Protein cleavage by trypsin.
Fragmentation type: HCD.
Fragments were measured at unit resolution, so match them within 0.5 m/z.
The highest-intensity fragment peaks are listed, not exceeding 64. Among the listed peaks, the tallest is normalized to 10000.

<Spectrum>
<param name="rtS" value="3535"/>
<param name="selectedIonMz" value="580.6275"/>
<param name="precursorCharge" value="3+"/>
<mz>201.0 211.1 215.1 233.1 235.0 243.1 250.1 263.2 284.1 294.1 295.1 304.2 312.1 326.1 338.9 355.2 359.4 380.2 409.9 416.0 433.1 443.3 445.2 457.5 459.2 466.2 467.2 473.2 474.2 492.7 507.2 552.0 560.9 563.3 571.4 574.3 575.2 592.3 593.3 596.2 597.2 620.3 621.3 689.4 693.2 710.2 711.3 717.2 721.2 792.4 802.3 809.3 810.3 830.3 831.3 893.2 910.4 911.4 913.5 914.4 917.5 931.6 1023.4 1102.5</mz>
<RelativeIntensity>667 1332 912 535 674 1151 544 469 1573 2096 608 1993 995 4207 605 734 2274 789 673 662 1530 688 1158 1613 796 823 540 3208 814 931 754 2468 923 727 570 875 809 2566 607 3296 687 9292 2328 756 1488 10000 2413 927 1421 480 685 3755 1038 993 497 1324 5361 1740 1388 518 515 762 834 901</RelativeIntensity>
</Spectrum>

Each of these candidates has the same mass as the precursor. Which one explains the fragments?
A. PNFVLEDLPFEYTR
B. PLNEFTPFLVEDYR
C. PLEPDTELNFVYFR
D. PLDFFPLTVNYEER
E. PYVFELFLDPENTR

Option D. Match counts for b and y ions: 2 for A, 1 for B, 3 for C, 16 for D and 1 for E.

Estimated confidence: confident, 99%
Annotation: 211.1: b2; 304.2: y2; 326.1: b3; 433.1: y3; 445.2: a4; 466.2: b8^2; 473.2: b4; 474.2: b4+i; 560.9: y9^2; 592.3: a5; 596.2: y4; 597.2: y4+i; 620.3: b5; 621.3: b5+i; 689.4: a6; 693.2: y5-NH3; 710.2: y5; 711.3: y5+i; 717.2: b6; 809.3: y6; 810.3: y6+i; 830.3: b7; 831.3: b7+i; 910.4: y7; 911.4: y7+i; 1023.4: y8; 1102.5: y9-H2O